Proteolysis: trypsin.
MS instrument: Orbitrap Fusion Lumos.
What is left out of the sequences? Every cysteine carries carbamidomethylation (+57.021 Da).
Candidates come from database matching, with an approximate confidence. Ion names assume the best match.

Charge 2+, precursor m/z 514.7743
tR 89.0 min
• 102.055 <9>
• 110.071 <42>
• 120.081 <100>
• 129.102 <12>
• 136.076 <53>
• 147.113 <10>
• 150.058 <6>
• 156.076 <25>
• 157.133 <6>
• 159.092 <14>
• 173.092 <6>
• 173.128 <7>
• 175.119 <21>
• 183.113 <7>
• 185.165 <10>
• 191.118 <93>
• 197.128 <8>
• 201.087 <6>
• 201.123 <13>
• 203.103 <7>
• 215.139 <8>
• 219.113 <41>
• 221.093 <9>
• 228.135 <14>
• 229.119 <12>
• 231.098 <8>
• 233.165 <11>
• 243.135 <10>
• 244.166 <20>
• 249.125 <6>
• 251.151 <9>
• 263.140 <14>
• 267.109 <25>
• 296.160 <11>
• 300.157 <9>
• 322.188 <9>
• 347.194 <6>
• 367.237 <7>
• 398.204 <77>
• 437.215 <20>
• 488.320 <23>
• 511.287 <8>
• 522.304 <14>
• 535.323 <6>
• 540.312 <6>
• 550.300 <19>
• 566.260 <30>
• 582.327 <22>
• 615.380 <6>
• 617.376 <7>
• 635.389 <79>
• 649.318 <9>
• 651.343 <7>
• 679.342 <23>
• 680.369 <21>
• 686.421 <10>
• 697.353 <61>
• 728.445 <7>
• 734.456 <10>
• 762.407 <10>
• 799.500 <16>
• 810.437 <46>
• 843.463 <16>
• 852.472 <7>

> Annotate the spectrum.
120.081 -> F immonium, 191.118 -> a2, 398.204 -> y3, 697.353 -> y6, 810.437 -> y7, 110.071 -> H immonium, 219.113 -> b2, 267.109 -> int HE, 679.342 -> y6-H2O, 582.327 -> y5, 437.215 -> int DAIH, 201.123 -> int ID-CO, 229.119 -> int ID, 243.135 -> y2-H2O, 300.157 -> int IDA, 251.151 -> int IH, 102.055 -> E immonium, 322.188 -> int AIH, 511.287 -> y4

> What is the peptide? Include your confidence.
- AFIDAIHEL (confidence 0.99)

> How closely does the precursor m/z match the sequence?
Error +0.2 ppm vs. calculated m/z 514.7742.

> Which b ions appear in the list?
b2.

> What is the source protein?
Uroporphyrinogen decarboxylase (g.18077, A0A1B6GFS6, Cuerna arida), residues 346 to 354.